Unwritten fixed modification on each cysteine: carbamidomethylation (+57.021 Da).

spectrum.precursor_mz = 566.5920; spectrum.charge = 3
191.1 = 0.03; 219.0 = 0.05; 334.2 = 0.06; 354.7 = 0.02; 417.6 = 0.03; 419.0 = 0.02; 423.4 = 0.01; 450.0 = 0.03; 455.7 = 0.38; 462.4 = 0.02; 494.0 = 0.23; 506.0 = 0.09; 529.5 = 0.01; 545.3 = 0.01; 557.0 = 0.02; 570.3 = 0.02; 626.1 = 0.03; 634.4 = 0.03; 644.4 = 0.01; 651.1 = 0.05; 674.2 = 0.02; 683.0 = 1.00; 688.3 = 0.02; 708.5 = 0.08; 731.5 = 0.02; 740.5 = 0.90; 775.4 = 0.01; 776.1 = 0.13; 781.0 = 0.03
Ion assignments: 708.5 [y6], 462.4 [y8 2+ +SK], 506.0 [y9 2+ +S], 634.4 [y11 2+ +QE], 683.0 [y12 2+ +P], 455.7 [y12 3+], 740.5 [y13 2+ +D], 494.0 [y13 3+], 776.1 [y14 2+ +A], 219.0 [b2 +FA], 334.2 [b3 +D], 688.3 [b6 +PQE], 775.4 [b7 +S], 731.5 [y13-H2O 2+], 191.1 [a2]
Plausible peptides:
* FADPQESSKPM(ox)SAMR	55%
* FADPQESSKPMSAM(ox)R	45%
Neutral mass: 1696.754 Da

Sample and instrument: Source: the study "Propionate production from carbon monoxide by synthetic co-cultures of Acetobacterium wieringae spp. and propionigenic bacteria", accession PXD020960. Organisms in this study: Acetobacterium wieringae and Anaerotignum neopropionicum DSM 3847. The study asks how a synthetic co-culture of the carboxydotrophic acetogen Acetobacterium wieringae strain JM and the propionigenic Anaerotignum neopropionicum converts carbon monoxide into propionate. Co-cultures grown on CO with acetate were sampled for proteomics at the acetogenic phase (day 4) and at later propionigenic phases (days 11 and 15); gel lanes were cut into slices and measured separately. Recorded for this sample: strain: Acetobacterium wieringae strain JM + Anaerotignum neopropionicum DSM 3847; material: cell pellet; treatment: carbon monoxide with 20 mM acetate; medium: basal medium with 1 mM formate, 0.1 g/L yeast extract, 20 mM acetate, CO/N2/CO2 (50:30:20) headspace; time: day 15; extract: SDS lysate, in-gel trypsin digest; fraction: gel slice 2. enzyme=trypsin. The instrument in this experiment was LTQ Orbitrap; ions were fragmented by CID. The fragment scans are low resolution (about ±0.5 m/z).